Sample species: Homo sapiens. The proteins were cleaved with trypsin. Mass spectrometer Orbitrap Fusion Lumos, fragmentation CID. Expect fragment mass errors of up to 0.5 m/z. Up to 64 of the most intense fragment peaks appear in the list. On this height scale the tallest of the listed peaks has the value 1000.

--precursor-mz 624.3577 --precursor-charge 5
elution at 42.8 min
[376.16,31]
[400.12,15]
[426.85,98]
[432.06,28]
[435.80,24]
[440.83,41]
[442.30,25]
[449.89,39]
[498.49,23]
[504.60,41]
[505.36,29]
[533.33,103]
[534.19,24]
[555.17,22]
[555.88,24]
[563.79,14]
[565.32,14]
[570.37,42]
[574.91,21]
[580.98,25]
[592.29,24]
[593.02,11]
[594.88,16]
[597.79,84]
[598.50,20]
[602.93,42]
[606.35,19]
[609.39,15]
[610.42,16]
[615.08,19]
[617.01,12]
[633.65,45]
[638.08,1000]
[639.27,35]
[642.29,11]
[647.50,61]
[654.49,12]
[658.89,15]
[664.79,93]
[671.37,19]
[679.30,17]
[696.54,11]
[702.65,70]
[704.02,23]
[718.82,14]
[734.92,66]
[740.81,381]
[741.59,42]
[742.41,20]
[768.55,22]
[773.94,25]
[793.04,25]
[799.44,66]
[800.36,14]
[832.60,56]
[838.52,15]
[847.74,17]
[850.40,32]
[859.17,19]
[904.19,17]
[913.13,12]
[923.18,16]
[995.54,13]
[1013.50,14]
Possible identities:
1) (+229.16)-VIQGDGVDINTLQEIVEGM(+15.99)K(+229.16)QK(+229.16) (99%)
Modifications: a TMT 6/10/11-plex tag on the N-terminus, oxidation on M19, a TMT 6/10/11-plex tag on K20 and a TMT 6/10/11-plex tag on K22 | Error: +5.2 ppm | Backbone bonds with an ion: 8 of 21 | Observed mass: 3116.752 Da | Residues whose order the peaks leave open: V1-I2, G4-G6, D8-I9, N10-V16, G18-Q21
Peak annotations: y1 376.16, b2 442.30, y5^2 533.33, b3 570.37, y6^2 597.79, y13^3 664.79, y15^3 740.81, b6 799.44, b6 iso1 800.36